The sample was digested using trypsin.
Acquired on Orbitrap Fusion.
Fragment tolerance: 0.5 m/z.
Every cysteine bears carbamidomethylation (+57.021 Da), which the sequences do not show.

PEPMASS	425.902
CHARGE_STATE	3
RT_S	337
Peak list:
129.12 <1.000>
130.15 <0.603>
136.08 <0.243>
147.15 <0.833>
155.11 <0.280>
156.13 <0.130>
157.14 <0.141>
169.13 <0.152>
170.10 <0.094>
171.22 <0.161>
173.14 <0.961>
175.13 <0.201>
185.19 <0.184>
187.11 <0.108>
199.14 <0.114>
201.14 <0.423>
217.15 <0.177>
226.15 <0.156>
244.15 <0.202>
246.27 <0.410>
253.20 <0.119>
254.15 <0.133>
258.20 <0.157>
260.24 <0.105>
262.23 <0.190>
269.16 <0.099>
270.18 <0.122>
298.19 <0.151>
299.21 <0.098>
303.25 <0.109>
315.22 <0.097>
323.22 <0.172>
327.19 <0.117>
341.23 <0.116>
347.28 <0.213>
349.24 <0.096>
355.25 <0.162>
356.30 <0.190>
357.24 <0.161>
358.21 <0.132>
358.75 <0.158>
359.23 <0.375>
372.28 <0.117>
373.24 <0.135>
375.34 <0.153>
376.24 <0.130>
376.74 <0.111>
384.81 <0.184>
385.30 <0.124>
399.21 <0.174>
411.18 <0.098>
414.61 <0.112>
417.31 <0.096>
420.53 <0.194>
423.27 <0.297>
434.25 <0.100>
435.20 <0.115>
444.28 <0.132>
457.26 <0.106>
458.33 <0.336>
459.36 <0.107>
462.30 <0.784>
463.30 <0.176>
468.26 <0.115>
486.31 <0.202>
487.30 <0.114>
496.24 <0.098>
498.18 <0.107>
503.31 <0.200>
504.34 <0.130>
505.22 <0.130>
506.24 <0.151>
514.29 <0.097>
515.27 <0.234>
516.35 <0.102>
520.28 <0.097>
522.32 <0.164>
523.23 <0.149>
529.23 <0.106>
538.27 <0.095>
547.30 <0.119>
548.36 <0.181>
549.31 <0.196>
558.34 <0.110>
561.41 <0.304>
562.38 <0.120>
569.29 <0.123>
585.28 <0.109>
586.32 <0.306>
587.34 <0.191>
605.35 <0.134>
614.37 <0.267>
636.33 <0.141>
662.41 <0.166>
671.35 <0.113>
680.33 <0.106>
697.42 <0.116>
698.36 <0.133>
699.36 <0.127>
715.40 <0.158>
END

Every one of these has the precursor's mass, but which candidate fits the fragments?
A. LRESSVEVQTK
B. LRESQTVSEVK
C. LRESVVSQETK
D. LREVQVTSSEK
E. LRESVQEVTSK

Choice B (LRESQTVSEVK). b and y ion matches: 8 for A, 15 for B, 11 for C, 7 for D and 10 for E.

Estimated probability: 0.99
Peak annotations:
129.12 y1-H2O
147.15 y1
462.30 y4
246.27 y2
458.33 a4
561.41 y5
614.37 b5
486.31 b4
463.30 y4 isotope
662.41 y6
715.40 b6
375.34 y3
270.18 b2
562.38 y5 isotope
468.26 b4-H2O